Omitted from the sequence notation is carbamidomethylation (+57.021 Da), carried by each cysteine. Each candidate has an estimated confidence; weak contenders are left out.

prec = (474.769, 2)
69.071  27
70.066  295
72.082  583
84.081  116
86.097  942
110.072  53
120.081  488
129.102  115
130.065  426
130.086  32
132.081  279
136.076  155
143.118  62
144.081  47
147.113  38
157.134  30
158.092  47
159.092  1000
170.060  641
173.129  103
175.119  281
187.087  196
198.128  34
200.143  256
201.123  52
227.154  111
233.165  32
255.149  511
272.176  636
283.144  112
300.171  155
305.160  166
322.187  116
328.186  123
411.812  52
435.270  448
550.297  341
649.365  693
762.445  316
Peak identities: 72.082 (imm(V)), 86.097 (imm(L/I)), 120.081 (imm(F)), 158.092 (y1-NH3), 159.092 (imm(W)), 175.119 (y1), 272.176 (a2), 300.171 (b2), 305.160 (y2-NH3), 322.187 (y2), 328.186 (internal LVD), 435.270 (y3), 550.297 (y4), 649.365 (y5), 762.445 (y6)
Match: WLVDIFR
Reliability: near certain
Mods: none | Monoisotopic mass: 947.5229 Da | Intensity explained: 63% | Backbone bonds with an ion: 6 of 6 | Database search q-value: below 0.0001 | Order not fixed by the main ion series: none

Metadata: Organism of origin: Glycine max. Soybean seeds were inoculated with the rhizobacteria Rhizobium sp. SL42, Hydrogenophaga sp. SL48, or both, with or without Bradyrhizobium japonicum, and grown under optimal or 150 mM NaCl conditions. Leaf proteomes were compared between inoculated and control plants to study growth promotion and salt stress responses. Sample details: material: leaf; setting: growth chamber, vermiculite; time: 28 days after planting. Proteins were subjected to digestion with trypsin. The experiment used Q Exactive HF as its mass spectrometer.